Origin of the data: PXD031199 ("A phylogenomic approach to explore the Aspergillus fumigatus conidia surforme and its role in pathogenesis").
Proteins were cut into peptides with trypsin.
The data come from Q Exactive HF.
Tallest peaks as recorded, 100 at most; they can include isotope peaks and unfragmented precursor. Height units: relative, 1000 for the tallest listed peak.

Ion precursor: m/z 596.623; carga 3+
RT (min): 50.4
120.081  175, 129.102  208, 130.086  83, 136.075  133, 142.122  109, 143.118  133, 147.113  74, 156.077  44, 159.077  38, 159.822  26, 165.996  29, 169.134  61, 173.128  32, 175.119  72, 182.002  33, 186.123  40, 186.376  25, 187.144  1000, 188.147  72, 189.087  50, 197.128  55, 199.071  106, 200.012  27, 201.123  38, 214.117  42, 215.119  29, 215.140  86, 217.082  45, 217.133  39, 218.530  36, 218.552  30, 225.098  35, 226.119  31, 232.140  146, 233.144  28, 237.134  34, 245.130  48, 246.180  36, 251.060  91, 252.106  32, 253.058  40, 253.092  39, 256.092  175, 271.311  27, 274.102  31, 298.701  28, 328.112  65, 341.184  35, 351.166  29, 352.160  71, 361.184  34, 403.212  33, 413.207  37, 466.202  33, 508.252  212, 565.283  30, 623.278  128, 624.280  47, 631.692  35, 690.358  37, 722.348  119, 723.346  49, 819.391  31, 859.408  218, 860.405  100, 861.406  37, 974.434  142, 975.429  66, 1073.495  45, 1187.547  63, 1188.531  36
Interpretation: TIDTGINVDHVDFEGR (99%)
Modified residues: none
Formula: C76H118N22O28
Intensity explained: 66%
Backbone bonds with an ion: 11 of 15
Measured neutral mass: 1786.847 Da
Identified fragments: {"187.144": "a2", "859.408": "y7", "508.252": "y4", "120.081": "immonium F", "256.092": "int(DTG-H2O)", "232.140": "y2", "974.434": "y8", "623.278": "y5", "722.348": "y6", "199.071": "int(DT-H2O)", "860.405": "y7+i", "215.140": "b2", "175.119": "y1", "188.147": "a2+i", "352.160": "int(VDH)", "975.429": "y8+i", "1187.547": "y10", "197.128": "b2-H2O", "189.087": "int(DT-CO)", "723.346": "y6+i", "624.280": "y5+i", "217.082": "int(DT)", "1073.495": "y9", "214.117": "int(NV)", "186.123": "int(NV-CO)", "253.092": "int(DH)", "159.077": "int(TG)", "413.207": "b4-H2O", "861.406": "y7+2i", "225.098": "int(DH-CO)", "361.184": "y3", "237.134": "int(HV)", "466.202": "int(NVDH)", "274.102": "int(DTG)", "233.144": "y2+i"}